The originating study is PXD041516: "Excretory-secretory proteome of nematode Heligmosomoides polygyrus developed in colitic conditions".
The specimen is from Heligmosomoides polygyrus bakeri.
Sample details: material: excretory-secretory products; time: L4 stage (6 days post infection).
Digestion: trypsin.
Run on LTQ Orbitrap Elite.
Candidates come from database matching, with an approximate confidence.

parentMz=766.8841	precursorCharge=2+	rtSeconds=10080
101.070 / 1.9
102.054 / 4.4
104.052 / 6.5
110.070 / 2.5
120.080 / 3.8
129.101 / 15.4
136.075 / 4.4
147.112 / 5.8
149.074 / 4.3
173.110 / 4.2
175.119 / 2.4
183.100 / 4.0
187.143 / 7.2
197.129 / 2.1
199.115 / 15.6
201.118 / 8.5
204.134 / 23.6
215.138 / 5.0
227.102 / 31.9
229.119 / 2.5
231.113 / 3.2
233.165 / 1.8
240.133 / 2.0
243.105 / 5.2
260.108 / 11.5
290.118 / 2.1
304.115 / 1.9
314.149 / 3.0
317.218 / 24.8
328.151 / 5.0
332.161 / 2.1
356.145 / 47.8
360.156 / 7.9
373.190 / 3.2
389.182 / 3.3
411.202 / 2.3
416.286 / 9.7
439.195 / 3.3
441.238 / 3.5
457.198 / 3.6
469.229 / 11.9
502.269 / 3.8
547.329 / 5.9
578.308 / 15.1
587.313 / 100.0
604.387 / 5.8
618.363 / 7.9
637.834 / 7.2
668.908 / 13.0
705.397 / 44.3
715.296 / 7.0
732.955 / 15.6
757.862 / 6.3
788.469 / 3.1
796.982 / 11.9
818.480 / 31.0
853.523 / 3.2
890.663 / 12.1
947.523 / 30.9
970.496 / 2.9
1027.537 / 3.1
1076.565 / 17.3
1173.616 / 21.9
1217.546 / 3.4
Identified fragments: y1 +K 147.112 | y2 +G 204.134 | y3 +L 317.218 | y4 +V 416.286 | y5 +M 547.329 | y6 +A 618.363 | y7 +S 705.397 | y8 +I 818.480 | y9 +E 947.523 | y10 +E 1076.565 | y11 +P 1173.616 | y11²⁺ 587.313 | y12²⁺ +T 637.834 | b3 +[Gln->pyro-Glu]-QFT 360.156 | b6 +PEE 715.296 | y1-H2O 129.101 | y11-H2O²⁺ 578.308 | b4-H2O 439.195 | a2 231.113 | a3 332.161 | internal PE 227.102 | internal SAM 290.118 | internal TPE 328.151 | internal PEE 356.145 | internal SAMV 389.182 | internal PEEI 469.229 | imm. Q 101.070 | imm. E 102.054 | imm. M 104.052 | imm. F 120.080
Best hit: [Gln->pyro-Glu]-QFTPEEISAMVLGK
Probability correct: 99%
Alternative assignments: none
Molecular formula: C69H109N15O22S
Calculated monoisotopic mass: 1531.7592 Da
Mass error: -3.6 ppm
Intensity explained: 73%
Bond coverage: 12 of 13
Taxon: Heligmosomoides polygyrus